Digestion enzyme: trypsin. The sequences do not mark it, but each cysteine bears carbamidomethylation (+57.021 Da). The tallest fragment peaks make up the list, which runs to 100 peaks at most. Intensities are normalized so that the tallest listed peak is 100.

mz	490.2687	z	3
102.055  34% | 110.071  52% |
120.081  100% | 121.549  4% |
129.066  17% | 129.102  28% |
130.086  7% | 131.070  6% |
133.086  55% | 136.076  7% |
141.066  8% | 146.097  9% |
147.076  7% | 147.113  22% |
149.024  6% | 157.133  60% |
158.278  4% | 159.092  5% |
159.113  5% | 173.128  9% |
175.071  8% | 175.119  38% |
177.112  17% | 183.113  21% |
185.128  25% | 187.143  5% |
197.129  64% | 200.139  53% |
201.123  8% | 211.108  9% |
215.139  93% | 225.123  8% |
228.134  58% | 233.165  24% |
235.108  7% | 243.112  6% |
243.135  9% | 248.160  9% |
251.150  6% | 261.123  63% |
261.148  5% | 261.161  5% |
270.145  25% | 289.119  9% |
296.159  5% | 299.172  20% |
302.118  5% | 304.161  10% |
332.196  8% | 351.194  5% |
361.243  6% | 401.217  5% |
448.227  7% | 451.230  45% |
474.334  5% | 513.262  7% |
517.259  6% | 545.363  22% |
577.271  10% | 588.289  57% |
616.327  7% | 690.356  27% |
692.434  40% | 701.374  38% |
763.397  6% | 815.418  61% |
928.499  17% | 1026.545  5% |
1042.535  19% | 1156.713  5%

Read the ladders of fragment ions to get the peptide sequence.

The precursor ion at m/z 490.2687 carries charge 3+, so its neutral mass is 1467.784 Da.

The y-ion series, read from the C-terminus, with a start of 19.018 (water plus a proton):
y1 175.119: +156.101 = R
y2 304.161: +129.042 = E
y3 451.230: +147.069 = F
y4 588.289: +137.059 = H
y5 701.374: +113.085 = L/I
y6 815.418: +114.044 = N
y7 928.499: +113.081 = L/I
y8 1042.535: +114.036 = N
The last y ion falls 426.26 short of MH+, which corresponds to a gap, not read here

Combined: [gap 426.26]NLNLHFER. These steps give only the mass of each gap. Any L could be I.

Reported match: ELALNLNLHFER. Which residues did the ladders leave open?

426.26 Da is ELAL, whose residues add up to 426.248.
Total: 1467.783 Da calculated, 1467.784 Da from the precursor.

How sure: high
Peak labels:
- 175.119: y1 +R
- 304.161: y2 +E
- 451.230: y3 +F
- 588.289: y4 +H
- 701.374: y5 +L
- 351.194: y5++
- 815.418: y6 +N
- 928.499: y7 +L
- 1042.535: y8 +N
- 243.135: b2 +EL
- 513.262: y8-NH3++
- 225.123: b2-H2O
- 296.159: b3-H2O
- 102.055: a1
- 215.139: a2
- 157.133: int. LA-CO
- 185.128: int. LA
- 200.139: int. LN-CO
- 228.134: int. LN
- 251.150: int. LH
- 299.172: int. ALN
- 110.071: imm(H)
- 120.081: imm(F)